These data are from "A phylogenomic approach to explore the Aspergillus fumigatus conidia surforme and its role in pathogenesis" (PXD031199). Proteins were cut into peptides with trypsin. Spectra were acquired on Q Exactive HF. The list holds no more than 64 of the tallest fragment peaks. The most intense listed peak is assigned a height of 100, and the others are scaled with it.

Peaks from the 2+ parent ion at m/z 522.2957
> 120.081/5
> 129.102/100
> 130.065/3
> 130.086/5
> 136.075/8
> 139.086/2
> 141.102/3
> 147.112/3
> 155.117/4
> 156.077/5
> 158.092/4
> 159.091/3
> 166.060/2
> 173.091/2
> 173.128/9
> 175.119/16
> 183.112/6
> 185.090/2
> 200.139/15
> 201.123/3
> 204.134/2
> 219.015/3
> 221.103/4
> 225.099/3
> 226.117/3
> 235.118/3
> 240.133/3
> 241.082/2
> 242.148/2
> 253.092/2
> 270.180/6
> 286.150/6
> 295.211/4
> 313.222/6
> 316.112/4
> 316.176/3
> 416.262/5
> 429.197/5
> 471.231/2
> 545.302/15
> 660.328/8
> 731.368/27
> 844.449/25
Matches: {"AKIADEIQR": "confident"}
Chemical formula: C44H78N14O15
Calculated monoisotopic mass: 1042.5771 Da
Mass error: -0.2 ppm
Backbone bonds with an ion: 6 of 8
Observed mass: 1042.577 Da
Peak assignments:
> 120.081/5 <none>
> 129.102/100 <none>
> 130.065/3 <none>
> 130.086/5 <none>
> 136.075/8 <none>
> 139.086/2 <none>
> 141.102/3 <none>
> 147.112/3 <none>
> 155.117/4 <none>
> 156.077/5 <none>
> 158.092/4 <y(1)-NH3>
> 159.091/3 <none>
> 166.060/2 <none>
> 173.091/2 <none>
> 173.128/9 <none>
> 175.119/16 <y(1)>
> 183.112/6 <b(2)-NH3>
> 185.090/2 <none>
> 200.139/15 <b(2)>
> 201.123/3 <none>
> 204.134/2 <none>
> 219.015/3 <none>
> 221.103/4 <none>
> 225.099/3 <none>
> 226.117/3 <none>
> 235.118/3 <none>
> 240.133/3 <none>
> 241.082/2 <none>
> 242.148/2 <internal IQ>
> 253.092/2 <none>
> 270.180/6 <none>
> 286.150/6 <y(2)-NH3>
> 295.211/4 <b(3)-H2O>
> 313.222/6 <b(3)>
> 316.112/4 <internal ADE>
> 316.176/3 <none>
> 416.262/5 <y(3)>
> 429.197/5 <internal IADE>
> 471.231/2 <none>
> 545.302/15 <y(4)>
> 660.328/8 <y(5)>
> 731.368/27 <y(6)>
> 844.449/25 <y(7)>